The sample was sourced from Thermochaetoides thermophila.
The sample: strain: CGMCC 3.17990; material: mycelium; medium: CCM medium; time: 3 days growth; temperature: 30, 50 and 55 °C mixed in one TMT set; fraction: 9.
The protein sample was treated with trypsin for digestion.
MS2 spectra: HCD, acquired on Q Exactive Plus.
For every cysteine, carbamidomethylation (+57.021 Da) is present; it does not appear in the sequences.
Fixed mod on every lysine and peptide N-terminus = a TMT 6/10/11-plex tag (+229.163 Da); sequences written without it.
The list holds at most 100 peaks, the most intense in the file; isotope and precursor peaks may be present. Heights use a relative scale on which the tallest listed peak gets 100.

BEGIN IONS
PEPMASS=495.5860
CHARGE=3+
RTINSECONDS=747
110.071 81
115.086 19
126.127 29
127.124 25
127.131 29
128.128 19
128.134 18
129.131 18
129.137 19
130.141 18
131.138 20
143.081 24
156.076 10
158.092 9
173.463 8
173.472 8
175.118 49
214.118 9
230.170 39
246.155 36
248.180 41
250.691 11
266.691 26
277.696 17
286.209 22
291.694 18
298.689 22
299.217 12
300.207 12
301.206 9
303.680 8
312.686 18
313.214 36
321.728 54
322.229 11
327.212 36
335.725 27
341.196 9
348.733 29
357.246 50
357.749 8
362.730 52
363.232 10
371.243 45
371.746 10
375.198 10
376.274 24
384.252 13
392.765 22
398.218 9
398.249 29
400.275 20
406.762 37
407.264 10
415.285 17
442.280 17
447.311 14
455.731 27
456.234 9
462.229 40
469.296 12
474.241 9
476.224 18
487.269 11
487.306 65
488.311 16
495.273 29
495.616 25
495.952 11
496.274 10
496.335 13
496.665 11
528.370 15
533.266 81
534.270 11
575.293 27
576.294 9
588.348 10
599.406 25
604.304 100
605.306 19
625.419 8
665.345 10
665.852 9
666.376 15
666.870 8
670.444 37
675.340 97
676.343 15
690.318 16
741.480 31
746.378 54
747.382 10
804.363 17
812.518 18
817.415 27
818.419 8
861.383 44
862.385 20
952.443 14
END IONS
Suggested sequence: AVSHGNN[+0.9840]VWDR (confidence 99%)
Chemical formula: C61[13C]4H98N19[15N]O20; Calculated monoisotopic mass: 1483.7371 Da; Mass error: -0.6 ppm; Intensity explained: 31%; Protein match: Lactoylglutathione lyase (CTHT_0043200, G0SAR3); Residues: 59-69; Protein's organism: Chaetomium thermophilum; Precursor neutral mass: 1483.736 Da; Residues whose order the peaks leave open: W9-D10
Fragment ions: 175.12 (y(1)); 476.22 (y(3)); 575.29 (y(4)); 690.32 (y(5)); 804.36 (y(6)); 861.38 (y(7)); 301.21 (b(1)); 400.28 (b(2)); 487.31 (b(3)); 312.69 (b(4)++); 341.20 (b(5)++); 398.22 (b(6)++); 455.73 (b(7)++); 158.09 (y(1)-NH3); 469.30 (b(3)-H2O); 303.68 (b(4)-H2O++); 110.07 (immonium H); 230.17 (tag ion); 126.13 (reporter ion); 127.12 (reporter ion); 127.13 (reporter ion); 128.13 (reporter ion); 128.13 (reporter ion); 129.13 (reporter ion); 129.14 (reporter ion); 130.14 (reporter ion); 131.14 (reporter ion); 456.23 (b(7)++ M+1); 488.31 (b(3) M+1); 576.29 (y(4) M+1); 862.39 (y(7) M+1)